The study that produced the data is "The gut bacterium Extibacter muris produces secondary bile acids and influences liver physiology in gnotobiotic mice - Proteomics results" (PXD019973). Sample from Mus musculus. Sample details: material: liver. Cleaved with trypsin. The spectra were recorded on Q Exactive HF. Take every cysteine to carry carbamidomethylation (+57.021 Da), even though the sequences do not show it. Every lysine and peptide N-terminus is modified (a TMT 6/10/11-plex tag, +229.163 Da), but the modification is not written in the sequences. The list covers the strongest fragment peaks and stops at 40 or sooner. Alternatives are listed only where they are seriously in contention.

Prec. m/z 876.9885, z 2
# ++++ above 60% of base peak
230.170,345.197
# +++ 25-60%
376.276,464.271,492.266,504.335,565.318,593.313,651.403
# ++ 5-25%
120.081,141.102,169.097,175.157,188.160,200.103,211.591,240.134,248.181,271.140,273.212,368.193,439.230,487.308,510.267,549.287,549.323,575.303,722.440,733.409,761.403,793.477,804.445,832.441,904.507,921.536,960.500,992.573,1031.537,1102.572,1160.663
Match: DFTPAAQAAFQK
Estimated confidence: secure
Also possible: none in contention
Theoretical neutral mass: 1751.9612 Da; Mass error: +0.7 ppm; Intensity explained: 90%; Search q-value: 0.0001
Ion assignments:
- 120.081: immonium F
- 141.102: int. PA-CO
- 169.097: int. PA
- 200.103: int. AQ
- 230.170: tag ion
- 240.134: int. PAA
- 271.140: int. AAQ
- 345.197: b1
- 368.193: int. PAAQ
- 376.276: y1
- 439.230: int. PAAQA
- 464.271: a2
- 487.308: y2-NH3
- 492.266: b2
- 504.335: y2
- 510.267: int. PAAQAA
- 565.318: a3
- 575.303: b3-H2O
- 593.313: b3
- 651.403: y3
- 722.440: y4
- 733.409: a5
- 761.403: b5
- 793.477: y5
- 804.445: a6
- 832.441: b6
- 904.507: y6-NH3
- 921.536: y6
- 960.500: b7
- 992.573: y7
- 1031.537: b8
- 1102.572: b9
- 1160.663: y9